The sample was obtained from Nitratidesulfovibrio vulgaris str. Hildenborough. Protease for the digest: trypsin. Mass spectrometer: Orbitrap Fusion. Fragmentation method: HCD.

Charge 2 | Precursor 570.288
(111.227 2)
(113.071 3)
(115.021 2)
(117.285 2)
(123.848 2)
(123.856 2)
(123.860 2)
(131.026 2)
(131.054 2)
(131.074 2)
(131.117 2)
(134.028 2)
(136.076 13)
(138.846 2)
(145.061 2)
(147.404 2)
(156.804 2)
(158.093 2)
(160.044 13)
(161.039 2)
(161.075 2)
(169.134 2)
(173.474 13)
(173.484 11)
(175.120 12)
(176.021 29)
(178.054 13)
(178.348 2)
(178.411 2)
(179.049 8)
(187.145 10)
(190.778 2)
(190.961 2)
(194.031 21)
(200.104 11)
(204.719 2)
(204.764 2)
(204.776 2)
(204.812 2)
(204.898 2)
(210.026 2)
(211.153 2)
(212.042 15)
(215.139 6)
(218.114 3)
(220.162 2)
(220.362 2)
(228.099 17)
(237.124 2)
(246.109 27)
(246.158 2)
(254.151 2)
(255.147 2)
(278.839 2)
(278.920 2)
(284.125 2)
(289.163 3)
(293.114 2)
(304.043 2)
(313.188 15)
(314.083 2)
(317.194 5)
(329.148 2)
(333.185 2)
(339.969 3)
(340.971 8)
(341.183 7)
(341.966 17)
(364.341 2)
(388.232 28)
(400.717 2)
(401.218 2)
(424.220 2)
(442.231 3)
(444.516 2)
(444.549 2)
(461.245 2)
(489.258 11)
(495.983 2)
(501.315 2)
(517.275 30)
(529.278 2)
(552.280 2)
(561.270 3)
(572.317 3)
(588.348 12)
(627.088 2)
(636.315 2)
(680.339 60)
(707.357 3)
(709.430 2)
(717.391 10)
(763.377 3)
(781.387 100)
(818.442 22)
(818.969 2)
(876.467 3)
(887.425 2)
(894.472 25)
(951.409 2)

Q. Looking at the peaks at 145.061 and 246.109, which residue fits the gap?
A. That is a gap of 101.048, so it matches threonine (T) (residue mass 101.048).

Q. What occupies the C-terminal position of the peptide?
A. The residue is arginine (R).

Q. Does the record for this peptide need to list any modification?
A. No, there is none to report.

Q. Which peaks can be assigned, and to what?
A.
m/z 175.120: y1
m/z 246.158: y2
m/z 317.194: y3
m/z 388.232: y4
m/z 517.275: y5
m/z 680.339: y6
m/z 781.387: y7
m/z 894.472: y8
m/z 145.061: b2
m/z 246.109: b3
m/z 158.093: y1-NH3
m/z 763.377: y7-H2O
m/z 876.467: y8-H2O
m/z 489.258: y9-H2O²⁺
m/z 228.099: b3-H2O
m/z 341.183: b4-H2O
m/z 442.231: b5-H2O
m/z 218.114: a3
m/z 187.145: internal-TL-CO
m/z 215.139: internal-TL
m/z 293.114: internal-YE
m/z 136.076: immonium Y

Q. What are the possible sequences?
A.
1. SGTLTYEAAAR (99%)

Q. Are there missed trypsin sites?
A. Zero missed sites.